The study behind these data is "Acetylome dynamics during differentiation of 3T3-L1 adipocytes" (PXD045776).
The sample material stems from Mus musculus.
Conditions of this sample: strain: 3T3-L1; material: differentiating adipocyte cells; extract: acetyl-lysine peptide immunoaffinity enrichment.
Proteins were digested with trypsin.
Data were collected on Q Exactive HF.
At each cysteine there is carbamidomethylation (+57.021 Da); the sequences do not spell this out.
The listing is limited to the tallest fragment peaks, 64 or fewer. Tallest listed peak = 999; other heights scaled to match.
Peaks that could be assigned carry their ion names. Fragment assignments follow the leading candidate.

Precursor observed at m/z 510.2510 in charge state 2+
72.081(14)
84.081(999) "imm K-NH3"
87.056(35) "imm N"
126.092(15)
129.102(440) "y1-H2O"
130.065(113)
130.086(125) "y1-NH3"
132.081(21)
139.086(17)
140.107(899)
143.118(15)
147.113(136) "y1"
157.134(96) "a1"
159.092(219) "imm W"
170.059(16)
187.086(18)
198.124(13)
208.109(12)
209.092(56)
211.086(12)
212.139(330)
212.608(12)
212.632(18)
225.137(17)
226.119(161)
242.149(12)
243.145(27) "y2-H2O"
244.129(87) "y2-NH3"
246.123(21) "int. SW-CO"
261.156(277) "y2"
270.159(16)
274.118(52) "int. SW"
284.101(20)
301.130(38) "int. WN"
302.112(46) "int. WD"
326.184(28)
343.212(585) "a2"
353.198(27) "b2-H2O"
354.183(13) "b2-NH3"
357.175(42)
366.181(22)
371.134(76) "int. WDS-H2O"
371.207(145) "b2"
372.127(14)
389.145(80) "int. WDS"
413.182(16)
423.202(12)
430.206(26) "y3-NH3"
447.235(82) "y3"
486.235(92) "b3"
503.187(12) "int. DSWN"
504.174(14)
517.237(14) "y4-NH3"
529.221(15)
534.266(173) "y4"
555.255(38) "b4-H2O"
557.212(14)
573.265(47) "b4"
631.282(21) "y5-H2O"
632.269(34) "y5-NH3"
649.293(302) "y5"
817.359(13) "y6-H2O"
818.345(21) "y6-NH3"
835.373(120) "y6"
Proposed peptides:
1. K[+56.0262]WDSWNK | 0.45
2. [+56.0262]-KWDSWNK | 0.45
The site of the modification is ambiguous.
Protein match: Acyl-CoA-binding protein (Dbi, P31786); Position in protein: 55-61; Precursor neutral mass: 1018.487 Da